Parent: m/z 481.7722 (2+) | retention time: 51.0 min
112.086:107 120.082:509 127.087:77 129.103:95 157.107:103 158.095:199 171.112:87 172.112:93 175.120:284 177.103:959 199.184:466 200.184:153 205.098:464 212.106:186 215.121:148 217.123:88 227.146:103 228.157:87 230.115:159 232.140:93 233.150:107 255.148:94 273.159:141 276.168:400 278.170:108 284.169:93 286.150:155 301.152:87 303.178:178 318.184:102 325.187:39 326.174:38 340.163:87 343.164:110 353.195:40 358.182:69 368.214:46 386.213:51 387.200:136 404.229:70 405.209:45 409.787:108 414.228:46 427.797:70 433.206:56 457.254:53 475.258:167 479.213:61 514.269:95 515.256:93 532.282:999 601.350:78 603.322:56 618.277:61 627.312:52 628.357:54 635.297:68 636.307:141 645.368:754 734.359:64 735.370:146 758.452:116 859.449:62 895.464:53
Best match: GFLLGATAGR - 99%
Theoretical neutral mass: 961.5345 Da | Mass error: -4.8 ppm | Explained intensity: 60% | Cleavages seen: 8 of 9 | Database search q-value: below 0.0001 | Protein match: Pyruvate dehydrogenase E1 component (aceE, Q8NNF6) | Protein positions: 649-658 | Species: Corynebacterium glutamicum | Neutral mass: 961.530 Da
Annotated peaks: y1 = 175.120 | y2 = 232.140 | y3 = 303.178 | y4 = 404.229 | y5 = 475.258 | y6 = 532.282 | y7 = 645.368 | y8 = 758.452 | b2 = 205.098 | b3 = 318.184 | y1-H2O = 157.107 | y1-NH3 = 158.095 | y3-NH3 = 286.150 | y4-H2O = 386.213 | y4-NH3 = 387.200 | y5-H2O = 457.254 | y6-H2O = 514.269 | y6-NH3 = 515.256 | a2 = 177.103 | internal LG = 171.112 | internal GAT = 230.115 | internal GATA = 301.152 | immonium R-NH3 = 112.086 | immonium F = 120.082

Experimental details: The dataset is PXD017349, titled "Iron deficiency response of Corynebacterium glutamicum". Derived from Corynebacterium glutamicum ATCC 13032. Experimental condition: strain: ATCC 13032; genotype: wild type; material: cells; medium: glucose minimal medium; time: late exponential phase; treatment: regular iron; dose: 36 µM iron. The proteins underwent trypsin digestion. The experiment used TripleTOF 6600 as its mass spectrometer.